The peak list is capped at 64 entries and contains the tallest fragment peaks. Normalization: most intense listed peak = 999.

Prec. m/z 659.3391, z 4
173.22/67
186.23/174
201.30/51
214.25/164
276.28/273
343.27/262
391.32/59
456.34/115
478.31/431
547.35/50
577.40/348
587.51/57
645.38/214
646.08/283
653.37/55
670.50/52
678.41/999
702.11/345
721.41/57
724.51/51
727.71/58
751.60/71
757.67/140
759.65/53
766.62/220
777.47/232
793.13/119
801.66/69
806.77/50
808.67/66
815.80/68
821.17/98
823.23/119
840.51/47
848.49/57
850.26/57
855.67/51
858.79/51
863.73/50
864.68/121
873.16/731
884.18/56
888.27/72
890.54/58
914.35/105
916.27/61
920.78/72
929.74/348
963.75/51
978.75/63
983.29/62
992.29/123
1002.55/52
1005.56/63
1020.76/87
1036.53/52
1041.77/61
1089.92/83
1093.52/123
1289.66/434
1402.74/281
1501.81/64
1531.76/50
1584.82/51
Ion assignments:
- y2 +TR, 276.28
- y3 +D, 391.32
- y4 +S, 478.31
- y5 +V, 577.40
- y6 +T, 678.41
- y7 +V, 777.47
- y8 +L, 890.54
- y9 +D, 1005.56
- y17^2, 963.75
- y18^2 +G, 992.29
- y19^2 +V, 1041.77
- y20^2 +P, 1089.92
- b2 +NV, 214.25
- b3 +E, 343.27
- b4 +L, 456.34
- b15^2, 815.80
- b16^2 +D, 873.16
- b17^2 +L, 929.74
- b23^3, 821.17
- y12-H2O^2, 646.08
- b19-H2O^2, 1020.76
- a2, 186.23
ID: NVELPVGPVHHFMTADLVTVSDTR (almost certain)
PTMs: none | Molecular formula: C116H184N32O36S | Monoisotopic mass: 2633.3272 Da | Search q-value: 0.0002 | Measured neutral mass: 2633.327 Da

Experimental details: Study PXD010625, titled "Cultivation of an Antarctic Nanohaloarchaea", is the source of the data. Recorded for this sample: run type: fraction series; organism: Candidatus Nanohaloarchaeum antarcticus with Halorubrum lacusprofundi (enrichment co-culture); material: cells (whole cell protein extract); extract: SDS-PAGE gel slice, in-gel trypsin digest; fraction: gel slice below 52 kDa. The enzyme used for digestion was trypsin. The instrument in this experiment was Orbitrap Fusion Lumos. Fragment masses are of low resolution, good to about 0.5 m/z.